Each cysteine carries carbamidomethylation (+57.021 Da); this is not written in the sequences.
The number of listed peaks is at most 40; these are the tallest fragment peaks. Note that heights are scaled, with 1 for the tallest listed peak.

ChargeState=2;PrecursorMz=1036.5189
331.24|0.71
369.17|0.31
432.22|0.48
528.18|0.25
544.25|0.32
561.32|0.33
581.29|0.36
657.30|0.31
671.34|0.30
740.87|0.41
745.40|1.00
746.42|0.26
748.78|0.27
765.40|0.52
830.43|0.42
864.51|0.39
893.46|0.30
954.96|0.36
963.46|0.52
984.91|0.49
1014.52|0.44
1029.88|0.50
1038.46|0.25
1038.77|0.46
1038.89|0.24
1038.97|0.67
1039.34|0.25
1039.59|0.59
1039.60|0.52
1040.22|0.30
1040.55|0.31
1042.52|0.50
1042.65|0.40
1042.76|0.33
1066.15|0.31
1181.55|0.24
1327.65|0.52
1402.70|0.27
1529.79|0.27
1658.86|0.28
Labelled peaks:
- y(3) +LAK, 331.24
- y(5) +TE, 561.32
- y(7) +PS, 745.40
- y(14), 1529.79
- y(14) 2+, 765.40
- y(16) 2+ +QQ, 893.46
- b(6), 671.34
- b(12), 1327.65
- b(18) 2+, 963.46
- b(18)-NH3 2+, 954.96
- int(PEDTTI), 657.30
Candidates, best first:
* ASQQQKPEDTTIPSTELAK | 0.80
* none of these | 0.20

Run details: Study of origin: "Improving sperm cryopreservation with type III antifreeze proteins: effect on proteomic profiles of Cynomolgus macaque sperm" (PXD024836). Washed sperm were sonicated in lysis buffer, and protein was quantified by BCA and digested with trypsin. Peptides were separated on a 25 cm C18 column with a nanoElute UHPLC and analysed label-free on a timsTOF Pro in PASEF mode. Recorded for this sample: organism: Macaca fascicularis; material: sperm. Peptides were produced with trypsin as the protease. Mass spectrometer: timsTOF Pro.